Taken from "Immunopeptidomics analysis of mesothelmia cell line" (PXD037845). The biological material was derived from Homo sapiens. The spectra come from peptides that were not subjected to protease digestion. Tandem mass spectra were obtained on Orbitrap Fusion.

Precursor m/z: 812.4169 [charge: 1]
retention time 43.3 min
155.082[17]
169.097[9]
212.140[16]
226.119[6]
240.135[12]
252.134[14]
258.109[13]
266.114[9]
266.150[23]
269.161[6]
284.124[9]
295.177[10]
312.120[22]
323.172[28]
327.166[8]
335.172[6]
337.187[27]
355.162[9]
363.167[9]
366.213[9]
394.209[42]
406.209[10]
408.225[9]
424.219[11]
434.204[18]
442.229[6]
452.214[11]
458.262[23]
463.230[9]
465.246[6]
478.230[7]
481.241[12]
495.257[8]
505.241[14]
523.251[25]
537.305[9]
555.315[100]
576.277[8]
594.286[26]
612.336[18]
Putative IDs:
1. AEGPPAASL - 99%
Modified residues: none; Explained intensity: 71%; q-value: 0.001; From protein: Ankyrin repeat domain-containing protein 11 (ANKRD11, Q6UB99); Taxon: Homo sapiens; Neutral mass: 811.410 Da; Residues whose order the peaks leave open: A1-E2, S8-L9
Explained peaks: y5 458.262, y6 555.315, y7 612.336, b3 258.109, b4 355.162, b5 452.214, b6 523.251, b7 594.286, y6-H2O 537.305, b5-H2O 434.204, b6-H2O 505.241, b7-H2O 576.277, a4 327.166, a5 424.219, a6 495.257, GP internal 155.082, PA internal 169.097, PAA internal 240.135, GPP internal 252.134, EGP-H2O internal 266.114, PPA internal 266.150, EGP internal 284.124, GPPA internal 323.172, PPAA internal 337.187